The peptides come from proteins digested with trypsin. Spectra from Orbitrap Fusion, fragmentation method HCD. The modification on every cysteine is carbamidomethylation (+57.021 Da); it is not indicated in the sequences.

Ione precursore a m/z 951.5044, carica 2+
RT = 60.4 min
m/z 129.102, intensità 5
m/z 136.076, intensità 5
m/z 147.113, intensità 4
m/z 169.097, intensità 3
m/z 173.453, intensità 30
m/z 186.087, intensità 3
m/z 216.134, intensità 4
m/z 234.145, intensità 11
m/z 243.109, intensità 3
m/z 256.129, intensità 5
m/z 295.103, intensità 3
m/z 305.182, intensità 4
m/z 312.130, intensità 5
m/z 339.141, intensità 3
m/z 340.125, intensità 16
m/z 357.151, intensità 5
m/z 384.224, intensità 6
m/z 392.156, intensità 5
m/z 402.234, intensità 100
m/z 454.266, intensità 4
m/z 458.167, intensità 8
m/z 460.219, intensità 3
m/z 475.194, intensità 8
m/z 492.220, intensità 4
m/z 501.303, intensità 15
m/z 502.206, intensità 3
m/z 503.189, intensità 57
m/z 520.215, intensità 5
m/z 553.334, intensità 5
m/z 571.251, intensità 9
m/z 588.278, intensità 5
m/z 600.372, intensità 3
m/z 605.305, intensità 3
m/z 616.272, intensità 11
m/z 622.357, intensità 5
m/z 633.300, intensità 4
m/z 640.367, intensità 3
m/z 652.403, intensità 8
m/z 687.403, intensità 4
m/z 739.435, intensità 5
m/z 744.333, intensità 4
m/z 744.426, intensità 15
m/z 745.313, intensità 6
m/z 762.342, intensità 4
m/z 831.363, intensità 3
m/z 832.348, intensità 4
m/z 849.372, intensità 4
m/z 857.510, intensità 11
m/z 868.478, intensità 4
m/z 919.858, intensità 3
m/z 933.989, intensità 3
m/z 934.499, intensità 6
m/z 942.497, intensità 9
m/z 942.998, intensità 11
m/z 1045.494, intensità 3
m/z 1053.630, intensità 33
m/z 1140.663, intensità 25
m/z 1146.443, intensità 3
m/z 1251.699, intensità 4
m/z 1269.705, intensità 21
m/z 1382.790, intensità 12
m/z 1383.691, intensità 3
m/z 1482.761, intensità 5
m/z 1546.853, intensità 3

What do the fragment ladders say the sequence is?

Precursor neutral mass is 1900.994 Da (m/z 951.5044, charge state 2+).

y series read C-terminus first; origin at water plus a proton (19.018):
y1 147.113: +128.095 = K
y2 234.145: +87.032 = S
y3 305.182: +71.037 = A
y4 402.234: +97.052 = P
y5 501.303: +99.069 = V
y6 600.372: +99.069 = V
y7 687.403: +87.031 = S
y8 744.426: +57.023 = G
y9 857.510: +113.084 = L/I
y11 1053.630: +196.120 = possibly P + V
y12 1140.663: +87.033 = S
y13 1269.705: +129.042 = E
y14 1382.790: +113.085 = L/I
How far from the last y ion to MH+? 519.21 = an unassigned stretch

The b ladder begins at 1.007 (a proton) and is read from the N-terminus:
b2 186.087: +185.080 = possibly A + N, or G + Q
b3 243.109: +57.022 = G
b4 357.151: +114.042 = N
b5 520.215: +163.064 = Y
b6 633.300: +113.085 = L/I
b7 762.342: +129.042 = E
b8 849.372: +87.030 = S
b10 1045.494: +196.122 = possibly P + V

Combined: [185.080 Da]GNYLES[196.122 Da]LGSVVPASK. These steps give only the mass of each gap. Each L may be isoleucine.

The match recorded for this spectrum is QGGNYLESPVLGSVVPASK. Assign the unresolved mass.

185.080: QG, 185.080 by calculation
196.122: PV, 196.121 by calculation
The peptide's calculated mass is 1900.989 Da.

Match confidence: 99%
Interpreted peaks:
y1-H2O+	129.102
imm Y	136.076
y1+	147.113
internal PA	169.097
b2+	186.087
y2-H2O+	216.134
y2+	234.145
b3+	243.109
internal PAS	256.129
y3+	305.182
b4-H2O+	339.141
b4-NH3+	340.125
b4+	357.151
y4-H2O+	384.224
internal GGNY	392.156
y4+	402.234
internal PVLGS	454.266
a5+	492.220
y5+	501.303
b5-H2O+	502.206
b5-NH3+	503.189
b5+	520.215
internal PVLGSV	553.334
y6+	600.372
a6+	605.305
b6-NH3+	616.272
b6+	633.300
y7+	687.403
b7-H2O+	744.333
y8+	744.426
b7-NH3+	745.313
b7+	762.342
b8-H2O+	831.363
b8-NH3+	832.348
b8+	849.372
y9+	857.510
prec-H2O++	942.497
prec-H2O++ 13C	942.998
b10+	1045.494
y11+	1053.630
y12+	1140.663
y13-H2O+	1251.699
y13+	1269.705
y14+	1382.790
b14-H2O+	1383.691
b15-H2O+	1482.761